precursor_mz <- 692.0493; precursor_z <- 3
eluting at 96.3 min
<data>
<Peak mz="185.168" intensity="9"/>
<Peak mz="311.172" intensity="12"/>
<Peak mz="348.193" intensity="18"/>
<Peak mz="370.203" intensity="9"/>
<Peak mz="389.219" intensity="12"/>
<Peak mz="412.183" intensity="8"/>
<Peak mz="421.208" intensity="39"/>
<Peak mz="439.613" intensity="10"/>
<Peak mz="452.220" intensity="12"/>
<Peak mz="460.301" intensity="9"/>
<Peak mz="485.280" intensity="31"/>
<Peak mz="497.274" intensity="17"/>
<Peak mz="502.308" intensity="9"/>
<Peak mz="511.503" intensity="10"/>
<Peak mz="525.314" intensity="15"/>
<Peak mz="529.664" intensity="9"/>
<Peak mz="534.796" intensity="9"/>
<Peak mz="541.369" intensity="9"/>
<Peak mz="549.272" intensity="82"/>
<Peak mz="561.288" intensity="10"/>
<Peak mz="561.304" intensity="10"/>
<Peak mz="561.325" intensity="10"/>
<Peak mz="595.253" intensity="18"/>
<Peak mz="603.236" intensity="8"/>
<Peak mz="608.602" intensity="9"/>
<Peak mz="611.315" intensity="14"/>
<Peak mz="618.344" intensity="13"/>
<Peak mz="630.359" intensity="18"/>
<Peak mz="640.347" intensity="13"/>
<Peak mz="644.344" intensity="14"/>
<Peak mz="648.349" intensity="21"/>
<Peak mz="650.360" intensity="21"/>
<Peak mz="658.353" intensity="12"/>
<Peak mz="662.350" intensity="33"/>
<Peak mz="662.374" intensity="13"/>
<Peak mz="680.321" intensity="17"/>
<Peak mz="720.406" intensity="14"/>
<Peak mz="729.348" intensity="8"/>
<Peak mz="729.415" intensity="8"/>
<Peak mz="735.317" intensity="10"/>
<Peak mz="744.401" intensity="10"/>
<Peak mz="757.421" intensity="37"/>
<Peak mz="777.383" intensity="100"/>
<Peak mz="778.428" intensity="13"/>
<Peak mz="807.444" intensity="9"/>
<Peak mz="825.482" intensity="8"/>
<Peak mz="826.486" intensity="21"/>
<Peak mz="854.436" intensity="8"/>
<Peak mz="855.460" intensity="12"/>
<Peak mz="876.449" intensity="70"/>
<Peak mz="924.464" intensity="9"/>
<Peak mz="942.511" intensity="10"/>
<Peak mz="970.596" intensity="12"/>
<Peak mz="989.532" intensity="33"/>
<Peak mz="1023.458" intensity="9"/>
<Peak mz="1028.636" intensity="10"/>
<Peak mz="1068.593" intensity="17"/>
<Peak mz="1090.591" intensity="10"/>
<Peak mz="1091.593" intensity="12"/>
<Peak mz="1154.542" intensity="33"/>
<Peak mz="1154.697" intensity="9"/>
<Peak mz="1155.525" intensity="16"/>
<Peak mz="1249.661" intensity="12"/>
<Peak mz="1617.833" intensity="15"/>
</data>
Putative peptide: IFSPNVVNLTLVDLPGM(ox)TK (prob. 0.99)
Elemental formula: C94H156N22O28S | Cleavages seen: 10 of 18 | Protein's organism: Homo sapiens | Stretches of unproven order: I1-S3, P4-V6, N8-L9, G16-K19
Explained peaks:
311.17	internal-PNV
348.19	b3
452.22	y4
549.27	y5
630.36	a6
640.35	b6-H2O
644.34	y6-H2O
650.36	y12-H2O^2
658.35	b6
662.35	y6
757.42	b7
777.38	y7
854.44	b8-NH3
855.46	y16-NH3^2
876.45	y8
989.53	y9
1068.59	b10-NH3
1090.59	y10
1091.59	y10 isotope

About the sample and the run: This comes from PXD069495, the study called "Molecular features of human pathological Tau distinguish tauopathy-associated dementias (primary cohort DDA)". The specimen is from Homo sapiens. The sample: material: cerebral cortex; clinical group: Alzheimer disease; extract: sarkosyl-insoluble fraction. Digest: trypsin. MS instrument: timsTOF Pro.